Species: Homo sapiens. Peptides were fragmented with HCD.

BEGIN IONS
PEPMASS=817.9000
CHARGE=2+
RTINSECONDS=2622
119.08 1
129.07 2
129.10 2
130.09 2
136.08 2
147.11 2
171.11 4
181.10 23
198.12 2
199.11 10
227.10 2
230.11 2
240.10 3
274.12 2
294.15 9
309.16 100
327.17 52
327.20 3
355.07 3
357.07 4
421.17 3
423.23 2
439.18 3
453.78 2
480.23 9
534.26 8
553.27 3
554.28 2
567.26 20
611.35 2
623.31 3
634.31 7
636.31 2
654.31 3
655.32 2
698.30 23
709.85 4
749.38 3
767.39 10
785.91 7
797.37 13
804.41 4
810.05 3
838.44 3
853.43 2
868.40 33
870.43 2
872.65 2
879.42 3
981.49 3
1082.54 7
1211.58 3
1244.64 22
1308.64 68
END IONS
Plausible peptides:
* PTQPETIAVMSWM(ox)K [0.99]
Elemental formula: C72H115N17O22S2
Monoisotopic mass: 1633.7844 Da
Precursor mass error: +0.6 ppm
Bond coverage: 12 of 13
Protein: Carboxypeptidase D (CPD, O75976)
Protein positions: 647-660
Observed mass: 1633.785 Da
Residues the ladder does not order: P1-T2
Labelled peaks: 129.10 y1-H2O, 130.09 y1-NH3, 147.11 y1, 171.11 a2, 181.10 b2-H2O, 199.11 b2, 227.10 int(PE), 230.11 int(TQ), 274.12 int(SW), 294.15 y2, 309.16 b3-H2O, 327.17 b3, 480.23 y3, 553.27 b5, 567.26 y4, 611.35 int(PETIAV), 634.31 y5-CH4SO, 636.31 b6-H2O, 654.31 b6, 698.30 y5, 709.85 y12-H2O++, 749.38 b7-H2O, 767.39 b7, 797.37 y6, 804.41 y7-CH4SO, 838.44 b8, 868.40 y7, 981.49 y8, 1082.54 y9, 1211.58 y10, 1244.64 y11-CH4SO, 1308.64 y11